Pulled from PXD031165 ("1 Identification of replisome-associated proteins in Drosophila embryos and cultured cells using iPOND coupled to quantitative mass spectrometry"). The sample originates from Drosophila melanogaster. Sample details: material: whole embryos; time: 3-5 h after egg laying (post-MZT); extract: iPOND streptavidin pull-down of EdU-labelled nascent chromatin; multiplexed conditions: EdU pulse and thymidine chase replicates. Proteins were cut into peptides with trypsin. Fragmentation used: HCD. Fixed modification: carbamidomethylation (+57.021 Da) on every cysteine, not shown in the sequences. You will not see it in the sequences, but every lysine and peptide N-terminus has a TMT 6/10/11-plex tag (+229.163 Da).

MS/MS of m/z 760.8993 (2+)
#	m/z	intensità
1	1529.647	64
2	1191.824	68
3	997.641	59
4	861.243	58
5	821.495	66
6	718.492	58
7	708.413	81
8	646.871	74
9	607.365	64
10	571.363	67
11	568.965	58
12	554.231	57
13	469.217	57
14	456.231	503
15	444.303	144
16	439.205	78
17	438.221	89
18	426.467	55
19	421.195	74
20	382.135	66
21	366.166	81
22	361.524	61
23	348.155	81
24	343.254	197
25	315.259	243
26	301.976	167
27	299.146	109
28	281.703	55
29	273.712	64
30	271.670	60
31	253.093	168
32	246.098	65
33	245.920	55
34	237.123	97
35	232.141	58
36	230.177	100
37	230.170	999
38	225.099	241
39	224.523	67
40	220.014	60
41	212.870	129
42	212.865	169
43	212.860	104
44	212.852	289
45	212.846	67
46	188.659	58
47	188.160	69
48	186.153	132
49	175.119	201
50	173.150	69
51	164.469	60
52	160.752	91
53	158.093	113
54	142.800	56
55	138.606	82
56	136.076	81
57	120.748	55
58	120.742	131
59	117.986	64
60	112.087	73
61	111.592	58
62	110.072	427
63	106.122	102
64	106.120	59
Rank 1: ITYTLEDHSGR
Reliability: firm
Modifications: only the fixed ones
Calculated mass: 1519.7834 Da
Error: +0.5 ppm
Intensity explained: 49%
Backbone bonds with an ion: 8 of 10
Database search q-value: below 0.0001
Measured neutral mass: 1519.784 Da
Order not shown by the fragments: E6-D7, H8-S9
Matched peaks: 175.119 -> y1 | 232.141 -> y2 | 456.231 -> y4 | 343.254 -> b1 | 444.303 -> b2 | 607.365 -> b3 | 708.413 -> b4 | 821.495 -> b5 | 158.093 -> y1-NH3 | 438.221 -> y4-H2O | 439.205 -> y4-NH3 | 554.231 -> y5-NH3 | 315.259 -> a1 | 348.155 -> internal TYT-H2O | 366.166 -> internal TYT | 382.135 -> internal EDH | 110.072 -> imm. H | 112.087 -> imm. R-NH3 | 136.076 -> imm. Y | 230.170 -> intact tag